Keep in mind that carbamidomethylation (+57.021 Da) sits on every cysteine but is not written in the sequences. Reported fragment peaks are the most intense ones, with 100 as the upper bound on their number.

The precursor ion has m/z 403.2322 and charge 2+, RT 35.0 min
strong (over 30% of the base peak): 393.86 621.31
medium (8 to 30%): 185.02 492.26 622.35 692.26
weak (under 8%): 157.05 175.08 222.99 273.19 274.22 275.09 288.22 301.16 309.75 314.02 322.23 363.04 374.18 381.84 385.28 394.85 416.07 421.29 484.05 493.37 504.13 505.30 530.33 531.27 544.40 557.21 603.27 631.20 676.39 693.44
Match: IAEAVFR (prob. 99%)
Elemental formula: C37H60N10O10 | Explained intensity: 84% | Bonds covered: 6 of 6 | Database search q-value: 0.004 | Taxon: Mus musculus | Precursor neutral mass: 804.450 Da | Cleavage: one end was not made by the enzyme | Stretches of unproven order: none
Fragment assignments: y2 at 322.23 | y3 at 421.29 | y4 at 492.26 | y5 at 621.31 | y6 at 692.26 | b2 at 185.02 | b3 at 314.02 | b4 at 385.28 | b5 at 484.05 | b6 at 631.20 | precursor-H2O++ at 393.86 | y4 13C at 493.37 | y5 13C at 622.35 | y6 13C at 693.44

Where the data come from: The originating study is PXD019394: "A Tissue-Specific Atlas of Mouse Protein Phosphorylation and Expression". Taxon: Mus musculus. The sample: run type: fraction series; material: testis; extract: phosphopeptides, SCX-IMAC enrichment; fraction: 8. Proteolysis was carried out with trypsin. Instrument and fragmentation method: LTQ Orbitrap, CID. Fragment masses are of low resolution, good to about 0.5 m/z.